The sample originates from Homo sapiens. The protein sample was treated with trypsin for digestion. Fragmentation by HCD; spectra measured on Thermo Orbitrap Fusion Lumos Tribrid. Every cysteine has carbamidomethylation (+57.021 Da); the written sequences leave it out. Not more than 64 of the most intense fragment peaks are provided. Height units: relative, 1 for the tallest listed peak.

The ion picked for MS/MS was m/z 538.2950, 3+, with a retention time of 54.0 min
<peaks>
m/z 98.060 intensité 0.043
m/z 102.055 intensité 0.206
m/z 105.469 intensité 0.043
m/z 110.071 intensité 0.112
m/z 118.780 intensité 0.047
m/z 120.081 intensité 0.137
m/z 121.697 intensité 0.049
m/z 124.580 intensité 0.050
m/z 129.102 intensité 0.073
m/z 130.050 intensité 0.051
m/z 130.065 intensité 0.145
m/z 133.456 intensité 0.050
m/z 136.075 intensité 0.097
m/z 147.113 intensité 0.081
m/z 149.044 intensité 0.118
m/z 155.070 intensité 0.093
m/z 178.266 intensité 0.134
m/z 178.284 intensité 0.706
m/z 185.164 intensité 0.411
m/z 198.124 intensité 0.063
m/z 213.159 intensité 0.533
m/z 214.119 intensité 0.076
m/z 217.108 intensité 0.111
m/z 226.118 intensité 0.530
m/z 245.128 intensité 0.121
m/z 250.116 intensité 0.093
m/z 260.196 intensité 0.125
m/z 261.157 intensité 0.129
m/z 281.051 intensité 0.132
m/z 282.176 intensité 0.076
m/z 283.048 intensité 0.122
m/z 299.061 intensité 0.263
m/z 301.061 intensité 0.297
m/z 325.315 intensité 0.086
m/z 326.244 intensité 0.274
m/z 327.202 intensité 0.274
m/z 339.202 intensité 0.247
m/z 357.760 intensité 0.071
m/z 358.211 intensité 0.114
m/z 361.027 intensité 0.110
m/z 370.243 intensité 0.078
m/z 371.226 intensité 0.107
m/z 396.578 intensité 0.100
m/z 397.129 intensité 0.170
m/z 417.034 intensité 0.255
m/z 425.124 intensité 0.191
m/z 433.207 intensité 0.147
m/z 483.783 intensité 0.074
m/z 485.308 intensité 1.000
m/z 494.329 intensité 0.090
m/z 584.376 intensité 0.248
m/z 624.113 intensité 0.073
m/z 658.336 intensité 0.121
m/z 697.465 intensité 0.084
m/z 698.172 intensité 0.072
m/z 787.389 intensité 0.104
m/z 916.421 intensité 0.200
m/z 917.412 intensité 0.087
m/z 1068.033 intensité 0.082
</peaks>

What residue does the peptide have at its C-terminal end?
Lysine, i.e. K.

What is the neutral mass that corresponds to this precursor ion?
The neutral mass is 1611.863 Da, from (m/z − 1.00728) × 3.

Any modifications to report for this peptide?
Negative.

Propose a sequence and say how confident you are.
LPFWNEEIVPQIK
Match confidence: almost certain, 99%

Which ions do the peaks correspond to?
147.113 = y1 +K; 260.196 = y2 +I; 485.308 = y4 +PQ; 584.376 = y5 +V; 697.465 = y6 +I; 358.211 = b3 +LPF; 658.336 = b5 +WN; 916.421 = b7 +EE; 129.102 = y1-H2O; 370.243 = y3-H2O; 371.226 = y3-NH3; 339.202 = internal PQI; 102.055 = immonium E; 120.081 = immonium F

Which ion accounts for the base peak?
Peak m/z 485.308 -> y4: the last 4 residues (PQIK), charge 1+.

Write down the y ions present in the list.
y1, y2, y4, y5 and y6.

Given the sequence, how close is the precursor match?
The theoretical m/z is 538.2960, which gives an error of -1.8 ppm.